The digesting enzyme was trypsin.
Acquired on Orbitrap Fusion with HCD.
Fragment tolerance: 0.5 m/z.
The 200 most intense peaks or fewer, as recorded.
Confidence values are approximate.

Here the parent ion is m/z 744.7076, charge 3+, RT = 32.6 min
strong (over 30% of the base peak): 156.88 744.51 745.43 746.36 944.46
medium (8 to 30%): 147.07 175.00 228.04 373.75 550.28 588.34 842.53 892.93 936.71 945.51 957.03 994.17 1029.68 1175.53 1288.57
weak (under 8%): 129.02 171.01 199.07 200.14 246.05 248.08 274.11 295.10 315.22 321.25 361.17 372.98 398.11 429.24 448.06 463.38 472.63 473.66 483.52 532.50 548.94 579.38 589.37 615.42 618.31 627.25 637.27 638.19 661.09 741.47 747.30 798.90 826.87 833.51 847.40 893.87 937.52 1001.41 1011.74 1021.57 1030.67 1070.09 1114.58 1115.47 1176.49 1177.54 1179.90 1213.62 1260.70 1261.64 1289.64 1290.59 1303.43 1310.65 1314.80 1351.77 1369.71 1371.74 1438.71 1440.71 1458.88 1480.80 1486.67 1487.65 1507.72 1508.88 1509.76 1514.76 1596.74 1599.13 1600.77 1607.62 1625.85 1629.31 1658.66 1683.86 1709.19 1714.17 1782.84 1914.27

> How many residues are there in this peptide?
Residues: 22.

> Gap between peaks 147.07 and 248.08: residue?
Between the peaks lies a gap of 101.01, matching threonine (T), for which the residue mass is 101.05.

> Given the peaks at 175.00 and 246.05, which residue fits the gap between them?
The gap amounts to 71.05; the matching residue is alanine (A) at residue mass 71.04.

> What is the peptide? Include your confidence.
SSADSTSARPSQIPTPVSTNTK
Assignment confidence: 0.99

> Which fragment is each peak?
- b2-H2O, 156.88
- y9, 944.46
- y19++, 994.17
- y20++, 1029.68
- y18++, 936.71
- y16++, 842.53
- y17++, 892.93
- b2, 175.00
- y9 13C, 945.51
- y7++, 373.75
- b3-H2O, 228.04
- b13, 1288.57
- b12, 1175.53
- y5, 550.28
- y1, 147.07
- b12++, 588.34
- y9++, 472.63
- y8, 847.40
- y15++, 798.90
- y1-H2O, 129.02
- b12-H2O++, 579.38
- y12++, 637.27
- b13 13C, 1289.64
- b4, 361.17
- b12 13C, 1176.49
- b5, 448.06
- b3, 246.05
- y2, 248.08
- y13, 1369.71
- y16, 1683.86
- b15, 1486.67